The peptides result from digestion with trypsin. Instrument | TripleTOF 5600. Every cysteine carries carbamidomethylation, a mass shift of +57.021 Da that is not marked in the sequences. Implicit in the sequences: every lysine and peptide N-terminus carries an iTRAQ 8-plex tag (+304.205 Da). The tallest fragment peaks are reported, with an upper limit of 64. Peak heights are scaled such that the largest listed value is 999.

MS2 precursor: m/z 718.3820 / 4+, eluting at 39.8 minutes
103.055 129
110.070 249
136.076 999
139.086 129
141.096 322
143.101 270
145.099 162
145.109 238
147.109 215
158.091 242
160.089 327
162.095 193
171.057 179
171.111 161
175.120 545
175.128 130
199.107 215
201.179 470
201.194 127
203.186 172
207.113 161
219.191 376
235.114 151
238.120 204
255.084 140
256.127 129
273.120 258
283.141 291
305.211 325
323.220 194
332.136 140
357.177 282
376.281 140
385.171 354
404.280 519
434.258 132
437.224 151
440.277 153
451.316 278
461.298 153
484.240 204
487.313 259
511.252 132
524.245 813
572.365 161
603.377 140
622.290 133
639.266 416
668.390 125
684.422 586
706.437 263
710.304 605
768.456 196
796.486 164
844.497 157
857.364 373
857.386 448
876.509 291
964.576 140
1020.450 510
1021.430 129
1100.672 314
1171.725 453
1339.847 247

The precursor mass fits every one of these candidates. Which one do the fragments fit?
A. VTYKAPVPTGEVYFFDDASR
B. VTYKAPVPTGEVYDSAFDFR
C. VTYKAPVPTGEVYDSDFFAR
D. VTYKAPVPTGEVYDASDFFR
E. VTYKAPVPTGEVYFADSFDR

Selected: E, VTYKAPVPTGEVYFADSFDR. Series b and y, matched ions: 10 for A, 9 for B, 9 for C, 9 for D and 12 for E.

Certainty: 0.99
Matched peaks: 136.076 immonium Y; 158.091 y1-NH3; 171.111 int(PT-CO); 175.120 y1; 199.107 int(PT); 238.120 int(PTG-H2O); 256.127 int(PTG); 273.120 y2-NH3; 305.211 intact tag; 376.281 a1; 385.171 int(PTGE); 404.280 b1; 484.240 int(PTGEV); 487.313 b2-H2O; 524.245 y4; 639.266 y5; 668.390 b3; 684.422 b7(2+); 710.304 y6; 768.456 int(TYKA); 857.386 y7; 876.509 b11(2+); 1020.450 y8; 1100.672 b4; 1171.725 b5